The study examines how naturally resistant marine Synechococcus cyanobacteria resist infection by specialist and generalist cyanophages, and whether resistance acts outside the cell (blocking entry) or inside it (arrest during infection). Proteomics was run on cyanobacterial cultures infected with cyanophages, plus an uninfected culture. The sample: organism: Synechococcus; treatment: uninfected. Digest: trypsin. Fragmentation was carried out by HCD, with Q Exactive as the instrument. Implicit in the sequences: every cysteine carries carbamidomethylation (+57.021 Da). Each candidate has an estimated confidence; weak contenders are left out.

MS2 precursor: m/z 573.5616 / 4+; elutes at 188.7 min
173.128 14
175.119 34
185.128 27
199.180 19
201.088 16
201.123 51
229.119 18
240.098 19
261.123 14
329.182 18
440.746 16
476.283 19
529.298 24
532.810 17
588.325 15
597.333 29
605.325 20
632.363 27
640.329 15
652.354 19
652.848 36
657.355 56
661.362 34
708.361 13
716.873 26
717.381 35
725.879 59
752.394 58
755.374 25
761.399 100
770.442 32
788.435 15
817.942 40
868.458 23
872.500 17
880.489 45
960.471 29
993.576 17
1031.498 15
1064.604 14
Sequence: AKTEVQIAEQEAIKFETLSR (prob. 0.99)
Mods: none | Theoretical neutral mass: 2290.2169 Da | Bond coverage: 13 of 19 | Neutral mass: 2290.217 Da
Explained peaks:
internal LS-CO 173.128
y1 175.119
internal IA 185.128
internal AE 201.088
internal LS 201.123
internal EV 229.119
b6++ 329.182
y7++ 440.746
y4 476.283
b5 529.298
y9++ 532.810
y10++ 597.333
y5 605.325
b6-NH3 640.329
y11-H2O++ 652.354
y11-NH3++ 652.848
b6 657.355
y11++ 661.362
y12-H2O++ 716.873
y12++ 725.879
y6 752.394
y13++ 761.399
b7 770.442
y14++ 817.942
y7 880.489
y8 993.576
y9 1064.604